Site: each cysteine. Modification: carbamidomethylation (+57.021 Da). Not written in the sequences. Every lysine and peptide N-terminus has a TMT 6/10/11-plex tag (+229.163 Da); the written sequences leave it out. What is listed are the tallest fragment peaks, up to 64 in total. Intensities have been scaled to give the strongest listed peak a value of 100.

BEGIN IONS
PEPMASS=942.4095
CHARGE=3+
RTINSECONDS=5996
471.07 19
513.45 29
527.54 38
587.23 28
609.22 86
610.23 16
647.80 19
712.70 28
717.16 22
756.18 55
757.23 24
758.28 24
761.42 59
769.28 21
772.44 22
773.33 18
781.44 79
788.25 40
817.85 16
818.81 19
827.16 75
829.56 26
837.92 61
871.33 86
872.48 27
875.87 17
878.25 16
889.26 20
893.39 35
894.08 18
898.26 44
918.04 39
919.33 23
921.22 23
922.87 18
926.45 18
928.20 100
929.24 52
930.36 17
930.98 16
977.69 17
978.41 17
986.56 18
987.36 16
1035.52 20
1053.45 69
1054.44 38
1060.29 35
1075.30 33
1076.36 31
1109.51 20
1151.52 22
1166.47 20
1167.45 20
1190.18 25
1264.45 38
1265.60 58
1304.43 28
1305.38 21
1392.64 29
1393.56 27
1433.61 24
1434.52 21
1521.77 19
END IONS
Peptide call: EEVGNIS(+79.97)ILQENDFGDFGM(+15.99)DDR
Estimated confidence: very strong
Molecular formula: C113[13C]4H179N29[15N]O47PS
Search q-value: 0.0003
Source protein: Double-strand-break repair protein rad21 homolog (RAD21, O60216)
Protein positions: 147-168
Observed mass: 2824.207 Da
Residues the ladder does not order: E1-V3, G4-N5, I6-I8, G15-D16, G18-R22
Fragment assignments: 587.23 is b3, 609.22 is y5, 610.23 is y5 13C, 717.16 is y12²⁺, 756.18 is y6, 757.23 is y6 13C, 758.28 is b5, 761.42 is b11²⁺, 769.28 is b12-H3PO4²⁺, 781.44 is y13²⁺, 818.81 is b12²⁺, 827.16 is b13-H3PO4²⁺, 837.92 is y14²⁺, 871.33 is b6 or y7, 875.87 is b13²⁺, 928.20 is y8, 929.24 is y8 13C, 977.69 is y16²⁺ or b15²⁺, 986.56 is b16-H3PO4²⁺, 1035.52 is b16²⁺, 1053.45 is b8-H3PO4, 1054.44 is b8-H3PO4 13C, 1075.30 is y9, 1151.52 is b8, 1166.47 is b9-H3PO4, 1264.45 is b9, 1304.43 is y11, 1305.38 is y11 13C, 1392.64 is b10, 1393.56 is b10 13C, 1521.77 is b11

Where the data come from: The sample was obtained from Homo sapiens. Experimental condition: strain: HEK293T; material: cells; extract: phosphopeptide enrichment (Fe-NTA); fraction: 4. Digestion: trypsin. Setup: Orbitrap Fusion Lumos, CID. Fragments were measured at unit resolution, so match them within 0.5 m/z.